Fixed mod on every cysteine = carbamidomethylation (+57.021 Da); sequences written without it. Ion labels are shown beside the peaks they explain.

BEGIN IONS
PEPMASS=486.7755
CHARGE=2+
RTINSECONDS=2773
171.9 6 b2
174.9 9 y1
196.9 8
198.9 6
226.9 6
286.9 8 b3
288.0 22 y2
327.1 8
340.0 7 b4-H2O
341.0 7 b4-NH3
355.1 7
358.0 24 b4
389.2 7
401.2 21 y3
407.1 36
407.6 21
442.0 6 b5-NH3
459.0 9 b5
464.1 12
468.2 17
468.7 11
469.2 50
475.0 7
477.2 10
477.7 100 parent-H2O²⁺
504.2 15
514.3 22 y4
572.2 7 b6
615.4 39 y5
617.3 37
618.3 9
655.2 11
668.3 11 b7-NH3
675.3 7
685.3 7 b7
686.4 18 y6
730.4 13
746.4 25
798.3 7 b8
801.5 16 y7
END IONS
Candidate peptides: {"GNDATLLLR": "secure, 99%"}
Molecular formula: C41H73N13O14 | Calculated monoisotopic mass: 971.5400 Da | Error: -3.6 ppm | Explained intensity: 52% | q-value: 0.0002 | Observed mass: 971.536 Da | Order not shown by the fragments: G1-N2

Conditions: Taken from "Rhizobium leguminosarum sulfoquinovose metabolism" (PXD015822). Sampled organism(s): Rhizobium cf. leguminosarum. Sample details: material: whole cell lysate; treatment: sulfoquinovose. Protein digestion was performed with trypsin. Run on LTQ Orbitrap Elite, fragmented with CID. Fragments were measured at unit resolution, so match them within 0.5 m/z.